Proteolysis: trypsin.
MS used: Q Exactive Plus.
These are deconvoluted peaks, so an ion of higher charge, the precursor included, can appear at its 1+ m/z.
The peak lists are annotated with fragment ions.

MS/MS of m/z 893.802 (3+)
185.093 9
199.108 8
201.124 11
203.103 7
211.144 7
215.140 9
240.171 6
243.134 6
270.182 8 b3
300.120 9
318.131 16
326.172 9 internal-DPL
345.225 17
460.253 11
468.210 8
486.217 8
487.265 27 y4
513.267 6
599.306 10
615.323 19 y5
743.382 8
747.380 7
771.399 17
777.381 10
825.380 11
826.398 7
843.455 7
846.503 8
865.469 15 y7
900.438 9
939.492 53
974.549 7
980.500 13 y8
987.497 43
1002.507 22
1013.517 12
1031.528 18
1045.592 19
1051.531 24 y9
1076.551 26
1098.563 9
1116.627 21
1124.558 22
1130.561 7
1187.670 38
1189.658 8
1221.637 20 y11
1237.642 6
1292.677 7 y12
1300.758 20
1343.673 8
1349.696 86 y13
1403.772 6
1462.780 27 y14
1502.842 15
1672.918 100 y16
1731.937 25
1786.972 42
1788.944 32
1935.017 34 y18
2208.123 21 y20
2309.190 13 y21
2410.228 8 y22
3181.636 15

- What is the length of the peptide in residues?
  It contains 25 residues.

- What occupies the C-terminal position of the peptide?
  R (arginine).

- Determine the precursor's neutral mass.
  2678.384 Da, from (m/z − 1.00728) × 3.

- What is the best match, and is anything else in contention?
  LGVTTSWFDPLIGAGIADHIQPNTR [0.99]

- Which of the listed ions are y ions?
  y4, y5, y7, y8, y9, y11, y12, y13, y14, y16, y18, y20, y21 and y22.

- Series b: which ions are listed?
  b3.

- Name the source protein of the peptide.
  cysteine-S-conjugate beta-lyase (metC, A0A7H8UD69), residues 125 to 149.